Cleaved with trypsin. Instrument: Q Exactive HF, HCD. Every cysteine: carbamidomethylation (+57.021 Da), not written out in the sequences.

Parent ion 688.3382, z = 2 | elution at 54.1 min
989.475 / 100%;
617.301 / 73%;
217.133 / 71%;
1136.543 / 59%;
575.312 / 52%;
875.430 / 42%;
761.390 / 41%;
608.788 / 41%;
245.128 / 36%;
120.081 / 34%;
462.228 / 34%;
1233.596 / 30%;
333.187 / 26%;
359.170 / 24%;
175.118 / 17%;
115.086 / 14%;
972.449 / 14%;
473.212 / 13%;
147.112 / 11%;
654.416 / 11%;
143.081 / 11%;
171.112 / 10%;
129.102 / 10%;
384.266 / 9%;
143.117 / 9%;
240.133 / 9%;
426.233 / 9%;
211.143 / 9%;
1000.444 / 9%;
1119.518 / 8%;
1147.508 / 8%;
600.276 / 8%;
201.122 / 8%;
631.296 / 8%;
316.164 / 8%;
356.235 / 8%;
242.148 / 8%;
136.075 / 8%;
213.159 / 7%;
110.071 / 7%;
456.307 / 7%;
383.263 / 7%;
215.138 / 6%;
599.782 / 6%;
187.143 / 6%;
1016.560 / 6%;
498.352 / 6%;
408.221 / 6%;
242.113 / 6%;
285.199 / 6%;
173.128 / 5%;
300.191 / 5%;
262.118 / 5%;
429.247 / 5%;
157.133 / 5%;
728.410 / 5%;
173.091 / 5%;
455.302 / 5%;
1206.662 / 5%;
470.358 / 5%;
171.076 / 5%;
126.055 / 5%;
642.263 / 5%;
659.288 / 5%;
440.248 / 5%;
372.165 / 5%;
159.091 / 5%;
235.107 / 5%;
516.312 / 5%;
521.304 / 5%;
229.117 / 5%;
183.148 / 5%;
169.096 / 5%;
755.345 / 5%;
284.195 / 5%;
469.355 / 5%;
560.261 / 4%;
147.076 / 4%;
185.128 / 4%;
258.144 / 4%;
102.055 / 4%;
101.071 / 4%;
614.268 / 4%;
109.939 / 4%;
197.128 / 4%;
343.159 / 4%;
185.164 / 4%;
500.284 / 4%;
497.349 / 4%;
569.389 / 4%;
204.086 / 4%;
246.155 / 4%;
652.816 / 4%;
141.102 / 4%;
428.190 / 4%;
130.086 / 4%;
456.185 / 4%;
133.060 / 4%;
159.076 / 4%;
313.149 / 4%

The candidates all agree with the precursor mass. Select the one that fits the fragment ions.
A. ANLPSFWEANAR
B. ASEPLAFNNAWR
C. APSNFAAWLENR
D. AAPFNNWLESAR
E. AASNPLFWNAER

Option D, AAPFNNWLESAR. For the b and y ions, the match counts are 3 for A, 3 for B, 3 for C, 14 for D and 5 for E.

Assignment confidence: 99%
Identified fragments: 175.12 = y1, 246.16 = y2, 333.19 = y3, 462.23 = y4, 575.31 = y5, 761.39 = y6, 875.43 = y7, 989.48 = y8, 1136.54 = y9, 1233.60 = y10, 617.30 = y10²⁺, 652.82 = y11²⁺, 143.08 = b2, 240.13 = b3, 972.45 = y8-NH3, 1119.52 = y9-NH3, 560.26 = y9-NH3²⁺, 608.79 = y10-NH3²⁺, 115.09 = a2, 141.10 = AP-CO internal, 159.08 = SA internal, 169.10 = AP internal, 217.13 = PF-CO internal, 245.13 = PF internal, 262.12 = FN internal, 316.16 = APF internal, 359.17 = PFN internal, 473.21 = PFNN internal, 659.29 = PFNNW internal, 102.06 = imm. E, 120.08 = imm. F, 159.09 = imm. W